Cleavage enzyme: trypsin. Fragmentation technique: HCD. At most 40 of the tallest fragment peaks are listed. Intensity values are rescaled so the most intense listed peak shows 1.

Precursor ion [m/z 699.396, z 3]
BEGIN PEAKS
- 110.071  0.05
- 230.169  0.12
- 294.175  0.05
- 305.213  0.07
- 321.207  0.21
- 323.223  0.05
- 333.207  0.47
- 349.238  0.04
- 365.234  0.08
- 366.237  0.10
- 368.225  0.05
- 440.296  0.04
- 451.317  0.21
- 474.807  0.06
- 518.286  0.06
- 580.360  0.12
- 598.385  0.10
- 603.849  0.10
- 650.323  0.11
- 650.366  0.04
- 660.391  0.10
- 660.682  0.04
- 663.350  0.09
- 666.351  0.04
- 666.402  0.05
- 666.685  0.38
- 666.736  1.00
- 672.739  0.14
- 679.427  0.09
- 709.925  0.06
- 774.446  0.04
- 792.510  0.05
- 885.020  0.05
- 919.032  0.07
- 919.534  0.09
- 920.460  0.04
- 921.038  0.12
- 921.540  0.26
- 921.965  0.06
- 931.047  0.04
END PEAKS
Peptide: (+304.21)-K(+304.21)AAS(+79.97)EELVEK(+304.21)
How sure: 0.98
Other candidates: none found
Formula: C71[13C]21H158N15[15N]6O30P
Monoisotopic mass: 2095.1748 Da
Observed mass: 2095.166 Da
Residues the ladder does not order: K1-A3, S4-E6
Fragment assignments:
mz,ion
305.213,tag ion
440.296,b3++
451.317,y1+
474.807,b4-H3PO4++
580.360,y2+
603.849,b6-H3PO4++
660.391,b7-H3PO4++
666.736,p-H3PO4+++
679.427,y3+
709.925,b8-H3PO4++
774.446,b9-H3PO4++
792.510,y4+